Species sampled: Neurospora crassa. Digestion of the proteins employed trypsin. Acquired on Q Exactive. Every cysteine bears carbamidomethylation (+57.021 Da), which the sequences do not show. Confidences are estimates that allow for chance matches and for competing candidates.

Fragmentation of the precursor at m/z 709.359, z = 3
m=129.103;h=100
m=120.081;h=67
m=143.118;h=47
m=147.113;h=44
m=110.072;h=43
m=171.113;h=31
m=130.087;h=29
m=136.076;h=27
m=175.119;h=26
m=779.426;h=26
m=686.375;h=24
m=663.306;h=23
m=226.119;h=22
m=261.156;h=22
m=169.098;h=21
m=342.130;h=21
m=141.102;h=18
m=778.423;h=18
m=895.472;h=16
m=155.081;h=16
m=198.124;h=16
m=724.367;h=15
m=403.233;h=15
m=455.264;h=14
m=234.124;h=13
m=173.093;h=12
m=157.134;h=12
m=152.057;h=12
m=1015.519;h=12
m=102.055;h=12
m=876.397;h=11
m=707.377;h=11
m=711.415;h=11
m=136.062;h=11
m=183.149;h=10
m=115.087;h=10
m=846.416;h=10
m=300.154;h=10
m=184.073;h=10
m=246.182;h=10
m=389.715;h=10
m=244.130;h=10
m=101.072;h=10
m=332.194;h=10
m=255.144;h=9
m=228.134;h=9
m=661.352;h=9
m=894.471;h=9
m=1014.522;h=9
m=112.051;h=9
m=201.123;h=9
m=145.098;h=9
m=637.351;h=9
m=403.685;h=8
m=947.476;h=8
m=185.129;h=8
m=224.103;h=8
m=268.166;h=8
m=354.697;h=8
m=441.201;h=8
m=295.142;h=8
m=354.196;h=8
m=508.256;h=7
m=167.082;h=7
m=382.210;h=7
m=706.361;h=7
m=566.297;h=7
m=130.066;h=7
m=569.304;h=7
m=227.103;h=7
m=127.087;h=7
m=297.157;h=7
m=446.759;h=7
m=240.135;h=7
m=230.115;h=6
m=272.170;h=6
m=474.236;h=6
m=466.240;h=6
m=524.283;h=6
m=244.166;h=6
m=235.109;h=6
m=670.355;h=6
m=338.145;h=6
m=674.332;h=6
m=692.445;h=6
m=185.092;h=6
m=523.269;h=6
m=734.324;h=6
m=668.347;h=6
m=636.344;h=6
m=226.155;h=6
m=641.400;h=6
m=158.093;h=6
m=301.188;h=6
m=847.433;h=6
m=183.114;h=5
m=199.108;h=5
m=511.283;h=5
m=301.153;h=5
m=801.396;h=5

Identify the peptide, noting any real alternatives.
S(ph)KGPGGGLAAIATAGLGTYAANK, 0.99

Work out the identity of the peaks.
129.103 y1-H2O, 130.087 y1-NH3, 136.076 imm. Y, 147.113 y1, 198.124 b2-H3PO4, 228.134 internal GGL, 230.115 internal TAG, 244.130 y2-NH3, 255.144 b3-H3PO4, 261.156 y2, 301.153 internal ATAG, 332.194 y3, 354.196 b9-H3PO4²⁺, 382.210 internal PGGGL, 389.715 b10-H3PO4²⁺, 403.233 y4, 466.240 b6-H3PO4, 523.269 b7-H3PO4, 566.297 y5, 569.304 y12²⁺, 636.344 b8-H3PO4, 661.352 y14²⁺, 706.361 y7-H2O, 707.377 b9-H3PO4, 724.367 y7, 734.324 b8, 778.423 b10-H3PO4, 876.397 b10, 894.471 y9

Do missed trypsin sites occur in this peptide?
1 skipped, after K2.

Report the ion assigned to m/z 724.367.
At m/z 724.367: y7, corresponding to the last 7 residues (GTYAANK), charge 1+.

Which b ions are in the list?
b8 and b10.

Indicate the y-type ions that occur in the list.
y1, y2, y3, y4, y5, y7, y9, y12 and y14.